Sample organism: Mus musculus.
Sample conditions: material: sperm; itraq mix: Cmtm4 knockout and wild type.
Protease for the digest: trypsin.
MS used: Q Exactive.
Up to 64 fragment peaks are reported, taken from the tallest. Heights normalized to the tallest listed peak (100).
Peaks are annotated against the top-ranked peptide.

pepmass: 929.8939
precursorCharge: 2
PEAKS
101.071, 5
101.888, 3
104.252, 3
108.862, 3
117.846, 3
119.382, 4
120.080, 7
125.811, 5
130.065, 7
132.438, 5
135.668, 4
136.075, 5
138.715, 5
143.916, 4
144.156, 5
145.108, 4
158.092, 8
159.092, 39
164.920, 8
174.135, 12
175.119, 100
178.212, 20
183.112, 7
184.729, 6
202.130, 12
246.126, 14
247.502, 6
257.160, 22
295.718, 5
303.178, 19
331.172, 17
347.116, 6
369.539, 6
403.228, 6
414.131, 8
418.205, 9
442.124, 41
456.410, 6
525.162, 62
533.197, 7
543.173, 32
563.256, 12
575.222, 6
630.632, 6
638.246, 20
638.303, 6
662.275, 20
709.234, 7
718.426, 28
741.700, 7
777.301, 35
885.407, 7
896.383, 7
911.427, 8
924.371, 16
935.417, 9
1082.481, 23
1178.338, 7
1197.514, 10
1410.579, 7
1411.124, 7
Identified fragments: 175.119 [y1 +R], 403.228 [y3 +ID], 563.256 [y4 +C[Carbamidomethyl]], 935.417 [y6 +WW], 1082.481 [y7 +F], 1197.514 [y8 +D], 202.130 [b1 +[iTRAQ4plex]-G], 331.172 [b2 +E], 418.205 [b3 +S], 662.275 [b5 +ED], 777.301 [b6 +D], 924.371 [b7 +F], 158.092 [y1-NH3], 174.135 [a1], 303.178 [a2], 347.116 [internal WC[Carbamidomethyl]], 533.197 [internal WWC[Carbamidomethyl]], 120.080 [imm(F)], 159.092 [imm(W)], 145.108 [whole tag]
First choice: [iTRAQ4plex]-GESEDDFWWC[Carbamidomethyl]IDR - very strong, 99%
Formula: C79[13C]3H111N20[15N]O27S; Mass error: -0.9 ppm; Matched intensity: 46%; Neutral mass: 1857.773 Da